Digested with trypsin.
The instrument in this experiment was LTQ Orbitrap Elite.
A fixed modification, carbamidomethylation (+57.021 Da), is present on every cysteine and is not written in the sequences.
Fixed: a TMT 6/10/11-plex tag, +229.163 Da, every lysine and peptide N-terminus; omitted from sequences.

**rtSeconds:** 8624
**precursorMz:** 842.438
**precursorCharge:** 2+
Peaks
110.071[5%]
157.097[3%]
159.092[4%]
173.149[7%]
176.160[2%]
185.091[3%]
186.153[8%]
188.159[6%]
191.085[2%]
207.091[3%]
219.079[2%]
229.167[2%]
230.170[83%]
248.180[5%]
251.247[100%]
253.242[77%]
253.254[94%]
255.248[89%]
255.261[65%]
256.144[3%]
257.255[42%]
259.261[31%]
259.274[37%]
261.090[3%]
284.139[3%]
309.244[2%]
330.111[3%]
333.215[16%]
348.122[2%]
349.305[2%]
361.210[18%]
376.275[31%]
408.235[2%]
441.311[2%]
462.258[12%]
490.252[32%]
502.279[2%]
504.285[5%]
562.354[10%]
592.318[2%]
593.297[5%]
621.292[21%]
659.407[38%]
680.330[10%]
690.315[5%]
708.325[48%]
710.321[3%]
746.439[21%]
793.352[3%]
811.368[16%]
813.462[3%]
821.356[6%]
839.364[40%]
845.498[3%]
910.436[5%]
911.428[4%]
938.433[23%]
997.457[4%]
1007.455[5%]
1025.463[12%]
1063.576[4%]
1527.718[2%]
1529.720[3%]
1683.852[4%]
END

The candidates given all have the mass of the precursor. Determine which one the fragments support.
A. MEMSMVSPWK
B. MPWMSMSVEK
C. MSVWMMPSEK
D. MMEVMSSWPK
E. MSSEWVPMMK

Select A (MEMSMVSPWK).

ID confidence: very high
Peak annotations:
imm(W): 159.092
intact tag: 230.170
internal EMS-H2O: 330.111
a1: 333.215
internal EMS: 348.122
b1: 361.210
y1: 376.275
a2: 462.258
b2: 490.252
y2: 562.354
a3: 593.297
b3: 621.292
y3: 659.407
a4: 680.330
b4-H2O: 690.315
b4: 708.325
y4: 746.439
a5: 811.368
b5-H2O: 821.356
b5: 839.364
a6: 910.436
b6: 938.433
b7-H2O: 1007.455
b7: 1025.463
y7: 1063.576
precursor: 1683.852